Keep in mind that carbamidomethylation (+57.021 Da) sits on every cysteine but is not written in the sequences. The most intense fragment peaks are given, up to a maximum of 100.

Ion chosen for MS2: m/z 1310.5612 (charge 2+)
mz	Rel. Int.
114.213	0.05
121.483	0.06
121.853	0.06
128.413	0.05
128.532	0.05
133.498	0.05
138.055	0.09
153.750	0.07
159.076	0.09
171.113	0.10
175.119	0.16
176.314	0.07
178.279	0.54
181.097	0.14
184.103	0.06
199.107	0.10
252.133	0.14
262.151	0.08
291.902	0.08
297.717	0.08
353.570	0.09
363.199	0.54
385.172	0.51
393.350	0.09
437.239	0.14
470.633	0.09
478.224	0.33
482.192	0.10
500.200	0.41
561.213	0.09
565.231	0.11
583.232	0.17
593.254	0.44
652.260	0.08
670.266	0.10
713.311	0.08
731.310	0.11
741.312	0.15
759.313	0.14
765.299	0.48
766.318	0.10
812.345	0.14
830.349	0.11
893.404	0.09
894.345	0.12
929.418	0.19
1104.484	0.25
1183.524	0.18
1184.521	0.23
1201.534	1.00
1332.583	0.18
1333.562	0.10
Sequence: PTADDTSAAVTEEMPPLEGDDDTSR
ID confidence: 0.99
Formula: C105H166N28O48S | Calculated mass: 2619.1130 Da | Precursor error: -2.0 ppm | Neutral mass: 2619.108 Da | Termini: one end was not made by the enzyme
Fragment assignments: 159.076 int. SA, 171.113 a2, 175.119 y1, 181.097 b2-H2O, 199.107 b2, 252.133 b3-H2O, 262.151 y2, 363.199 y3, 385.172 b4, 437.239 int. PPLE, 478.224 y4, 482.192 b5-H2O, 500.200 b5, 583.232 b6-H2O, 593.254 y5, 670.266 b7-H2O, 731.310 y13^2+, 741.312 b8-H2O, 759.313 b8, 765.299 y7, 812.345 b9-H2O, 830.349 b9, 894.345 y8, 929.418 b10, 1104.484 y10, 1183.524 y11-H2O, 1184.521 y11-NH3, 1201.534 y11, 1332.583 y12

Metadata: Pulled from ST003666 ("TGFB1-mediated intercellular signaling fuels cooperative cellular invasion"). Sample from Homo sapiens. Conditioned media from leader and follower cultures; label-free LC-MS/MS proteomics on Orbitrap Fusion Lumos, searched against human UniProtKB/Swiss-Prot. Conditions of this sample: material: conditioned medium; strain: follower subpopulation. Digest: trypsin. The measurements used Thermo Orbitrap Fusion Lumos Tribrid as the mass spectrometer and HCD for fragmentation.